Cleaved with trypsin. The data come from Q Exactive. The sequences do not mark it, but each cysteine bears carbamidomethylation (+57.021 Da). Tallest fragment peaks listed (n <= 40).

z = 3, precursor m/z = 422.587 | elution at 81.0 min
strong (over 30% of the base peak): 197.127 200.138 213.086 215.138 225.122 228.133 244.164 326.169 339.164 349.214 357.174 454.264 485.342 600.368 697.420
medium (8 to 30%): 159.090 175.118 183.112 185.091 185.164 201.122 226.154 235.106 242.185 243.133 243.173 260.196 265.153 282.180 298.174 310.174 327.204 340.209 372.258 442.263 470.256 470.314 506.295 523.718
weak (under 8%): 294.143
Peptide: IDQIVKHWVK
Posterior probability: 45%
Precursor neutral mass: 1264.739 Da
Peak annotations:
357.174 → b3
470.256 → b4
697.420 → b6
349.214 → b6^2
339.164 → b3-H2O
340.209 → b6-H2O^2
201.122 → a2
442.263 → a4
159.090 → imm W